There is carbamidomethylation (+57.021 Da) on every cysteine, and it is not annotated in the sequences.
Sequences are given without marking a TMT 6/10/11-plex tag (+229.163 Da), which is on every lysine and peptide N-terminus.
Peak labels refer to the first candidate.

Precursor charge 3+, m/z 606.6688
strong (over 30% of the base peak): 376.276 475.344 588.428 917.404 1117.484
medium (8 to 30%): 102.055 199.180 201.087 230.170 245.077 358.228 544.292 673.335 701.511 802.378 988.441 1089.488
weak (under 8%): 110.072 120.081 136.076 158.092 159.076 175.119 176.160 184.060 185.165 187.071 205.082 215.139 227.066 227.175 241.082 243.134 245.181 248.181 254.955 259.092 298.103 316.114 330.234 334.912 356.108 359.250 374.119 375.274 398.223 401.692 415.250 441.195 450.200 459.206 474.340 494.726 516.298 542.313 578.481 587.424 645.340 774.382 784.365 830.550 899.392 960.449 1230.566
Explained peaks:
* 102.06 = imm(E)
* 159.08 = internal GE-CO
* 187.07 = internal GE
* 199.18 = internal II-CO
* 201.09 = internal AE
* 215.14 = internal EI-CO
* 227.07 = internal ED-H2O
* 227.18 = internal II
* 230.17 = tag ion
* 241.08 = internal EE-H2O
* 243.13 = internal EI
* 245.08 = internal ED
* 259.09 = internal EE
* 298.10 = internal GEE-H2O
* 316.11 = internal GEE
* 330.23 = a_1
* 356.11 = internal EED-H2O
* 358.23 = b_1
* 359.25 = y_1-NH3
* 374.12 = internal EED
* 376.28 = y_1
* 398.22 = b_2-NH3
* 415.25 = b_2
* 475.34 = y_2
* 516.30 = a_3
* 544.29 = b_3
* 588.43 = y_3
* 645.34 = a_4
* 673.34 = b_4
* 701.51 = y_4
* 774.38 = a_5
* 784.37 = b_5-H2O
* 802.38 = b_5
* 830.55 = y_5
* 899.39 = b_6-H2O
* 917.40 = b_6
* 960.45 = a_7
* 988.44 = b_7
* 1089.49 = a_8
* 1117.48 = b_8
* 1230.57 = b_9
Top hit: QGEEEDAEIIVK [very strong, 99%]
Modifications: only the fixed ones; Theoretical neutral mass: 1816.9824 Da; Error: +1.2 ppm; Explained intensity: 89%; Backbone bonds with an ion: 11 of 11; Protein match: Poly(U)-binding-splicing factor PUF60 (Puf60, Q3UEB3); Location: 508-519

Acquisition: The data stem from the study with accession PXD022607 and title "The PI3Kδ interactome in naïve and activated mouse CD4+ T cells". Organism(s): Mus musculus. Sample details: material: CD4+ T cell blasts; extract: streptavidin affinity purification; mixed: p110δ-AviTag vs control pull-down, unstimulated vs TCR-stimulated. The protease here was trypsin. Precursors were fragmented using HCD; instrument: Q Exactive Plus.